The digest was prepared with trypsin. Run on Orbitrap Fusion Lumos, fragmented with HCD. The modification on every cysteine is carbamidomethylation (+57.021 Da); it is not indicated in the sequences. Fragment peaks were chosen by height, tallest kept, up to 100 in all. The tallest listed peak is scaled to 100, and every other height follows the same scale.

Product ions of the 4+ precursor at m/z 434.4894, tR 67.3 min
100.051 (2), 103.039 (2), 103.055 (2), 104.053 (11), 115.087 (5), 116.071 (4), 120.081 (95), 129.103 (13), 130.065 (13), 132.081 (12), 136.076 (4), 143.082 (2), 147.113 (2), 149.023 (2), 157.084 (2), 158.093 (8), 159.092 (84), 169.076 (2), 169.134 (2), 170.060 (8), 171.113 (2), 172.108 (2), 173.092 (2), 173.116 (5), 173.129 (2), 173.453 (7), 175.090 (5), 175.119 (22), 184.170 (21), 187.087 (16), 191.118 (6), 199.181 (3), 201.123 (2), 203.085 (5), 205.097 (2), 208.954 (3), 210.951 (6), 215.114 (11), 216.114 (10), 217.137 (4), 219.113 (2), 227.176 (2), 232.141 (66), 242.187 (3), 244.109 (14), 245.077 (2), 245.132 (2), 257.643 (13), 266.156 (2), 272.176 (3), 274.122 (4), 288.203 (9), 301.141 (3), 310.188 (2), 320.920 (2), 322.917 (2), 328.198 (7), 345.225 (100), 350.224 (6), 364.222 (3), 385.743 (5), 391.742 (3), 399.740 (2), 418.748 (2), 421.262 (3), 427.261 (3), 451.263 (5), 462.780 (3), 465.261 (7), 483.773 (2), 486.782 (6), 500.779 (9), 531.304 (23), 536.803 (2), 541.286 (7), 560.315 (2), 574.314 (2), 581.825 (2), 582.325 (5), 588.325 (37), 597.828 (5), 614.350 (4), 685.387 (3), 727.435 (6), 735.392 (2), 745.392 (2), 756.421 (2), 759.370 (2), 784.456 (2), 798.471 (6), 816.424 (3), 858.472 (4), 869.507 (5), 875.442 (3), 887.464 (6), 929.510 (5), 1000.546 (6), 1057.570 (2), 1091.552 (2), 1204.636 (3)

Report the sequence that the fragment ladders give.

The precursor is at m/z 434.4894, its charge is 4+, and its neutral mass is 1733.928 Da.

y ladder, starting at 19.018 for water plus a proton, read from the C-terminus:
y1 175.119: +156.101 = R
y2 232.141: +57.022 = G
y3 345.225: +113.084 = L/I
y4 531.304: +186.079 = W
y5 588.325: +57.021 = G
y6 735.392: +147.067 = F
MH+ - last y ion: 999.54 = an unresolved gap

b ions read from the N-terminal end; the starting point is a proton (1.007):
b2 242.187: +241.180 = a mass that would fit K + L/I
b 614.350: +372.163 = a mass that would fit W + W
b 727.435: +113.085 = L/I
b 858.472: +131.037 = M
b 929.510: +71.038 = A
b 1000.546: +71.036 = A
b 1204.636: +204.090 = a mass that would fit F + G

From these steps alone: <241.180><372.163>LMAAFGWLGR. Each L may be isoleucine.

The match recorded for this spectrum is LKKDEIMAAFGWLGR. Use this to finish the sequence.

LK accounts for the 241.180 gap (calc. 241.179).
KDE accounts for the 372.163 gap (calc. 372.164).
Total: 1733.929 Da calculated, 1733.928 Da from the precursor.

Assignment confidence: near certain, 99%
Peak annotations:
- y1, 175.119
- y2, 232.141
- y3, 345.225
- y3^2+, 173.116
- y4, 531.304
- y4^2+, 266.156
- y5, 588.325
- y6, 735.392
- y14^3+, 541.286
- b2, 242.187
- b5, 614.350
- b6, 727.435
- b6^2+, 364.222
- b7, 858.472
- b8, 929.510
- b8^2+, 465.261
- b9, 1000.546
- b9^2+, 500.779
- b10^2+, 574.314
- b11, 1204.636
- y1-NH3, 158.093
- y2-NH3, 215.114
- y3-NH3, 328.198
- y4-NH3^2+, 257.643
- internal AA-CO, 115.087
- internal AA, 143.082
- internal LG, 171.113
- internal MA-CO, 175.090
- internal AF-CO, 191.118
- internal MA, 203.085
- internal FG, 205.097
- internal GW-CO, 216.114
- internal IM-CO, 217.137
- internal AF, 219.113
- internal GW, 244.109
- internal DE, 245.077
- internal IM, 245.132
- internal MAA, 274.122
- M immonium, 104.053
- F immonium, 120.081
- W immonium, 159.092